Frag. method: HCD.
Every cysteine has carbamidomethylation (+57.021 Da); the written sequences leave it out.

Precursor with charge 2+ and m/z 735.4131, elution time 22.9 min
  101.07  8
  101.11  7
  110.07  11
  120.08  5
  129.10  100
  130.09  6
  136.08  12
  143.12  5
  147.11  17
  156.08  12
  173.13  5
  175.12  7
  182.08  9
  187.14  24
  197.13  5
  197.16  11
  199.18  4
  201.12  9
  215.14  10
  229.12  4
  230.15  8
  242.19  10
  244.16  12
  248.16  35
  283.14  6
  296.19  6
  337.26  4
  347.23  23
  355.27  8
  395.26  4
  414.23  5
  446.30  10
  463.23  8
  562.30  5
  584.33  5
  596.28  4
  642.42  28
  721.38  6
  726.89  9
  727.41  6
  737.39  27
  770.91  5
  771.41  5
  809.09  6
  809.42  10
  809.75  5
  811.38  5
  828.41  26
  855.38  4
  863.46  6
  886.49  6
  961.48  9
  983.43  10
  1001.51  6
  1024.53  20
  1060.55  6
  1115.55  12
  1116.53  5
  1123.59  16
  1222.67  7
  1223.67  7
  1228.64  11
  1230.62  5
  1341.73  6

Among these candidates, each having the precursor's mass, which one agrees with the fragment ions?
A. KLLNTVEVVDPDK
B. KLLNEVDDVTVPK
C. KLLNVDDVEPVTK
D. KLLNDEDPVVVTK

D fits best.

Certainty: 0.99
Peak annotations: {"y1": 147.11, "y2": 248.16, "y3": 347.23, "y4": 446.30, "y6": 642.42, "y8": 886.49, "y9": 1001.51, "y10": 1115.55, "y11": 1228.64, "y12": 1341.73, "b2": 242.19, "b3": 355.27, "b5": 584.33, "b7": 828.41, "b8^2+": 463.23, "b9": 1024.53, "b10": 1123.59, "b10^2+": 562.30, "b11": 1222.67, "y1-H2O": 129.10, "y1-NH3": 130.09, "y2-H2O": 230.15, "b3-H2O": 337.26, "b7-NH3": 811.38, "a1": 101.11, "parent-NH3^2+": 726.89, "VT-CO internal": 173.13, "PV internal": 197.13, "VT internal": 201.12, "PVV internal": 296.19, "PVVV internal": 395.26, "b11 iso1": 1223.67}